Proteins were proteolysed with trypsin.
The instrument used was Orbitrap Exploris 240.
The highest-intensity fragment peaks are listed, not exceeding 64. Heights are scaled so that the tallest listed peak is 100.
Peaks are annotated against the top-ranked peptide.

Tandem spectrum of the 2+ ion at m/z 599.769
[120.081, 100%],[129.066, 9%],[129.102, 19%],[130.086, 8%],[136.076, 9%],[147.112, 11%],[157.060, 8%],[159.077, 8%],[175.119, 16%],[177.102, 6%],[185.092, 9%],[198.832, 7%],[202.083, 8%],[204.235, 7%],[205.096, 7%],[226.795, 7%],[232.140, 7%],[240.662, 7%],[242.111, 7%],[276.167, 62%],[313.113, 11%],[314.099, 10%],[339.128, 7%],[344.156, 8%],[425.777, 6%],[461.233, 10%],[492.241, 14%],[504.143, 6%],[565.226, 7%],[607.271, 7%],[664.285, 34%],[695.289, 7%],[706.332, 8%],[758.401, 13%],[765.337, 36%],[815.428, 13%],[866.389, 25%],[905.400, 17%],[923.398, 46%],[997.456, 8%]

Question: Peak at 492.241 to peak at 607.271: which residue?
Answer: The match is aspartate (D): gap 115.030, residue mass 115.027.

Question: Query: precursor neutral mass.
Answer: Take the m/z, subtract 1.00728, multiply what remains by 2, and you get 1197.523 Da.

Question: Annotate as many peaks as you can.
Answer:
175.12: y1
276.17: y2
492.24: y4
607.27: y5
664.29: y6
765.34: y7
866.39: y8
923.40: y9
129.07: b2
905.40: y9-18
159.08: int GT
177.10: int FG-28
205.10: int FG
120.08: Imm-F

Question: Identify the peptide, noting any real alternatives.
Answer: GAFGTTGDTDTR
Reliability: confident

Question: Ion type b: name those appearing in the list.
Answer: b2.

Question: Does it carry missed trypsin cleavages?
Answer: The peptide contains none.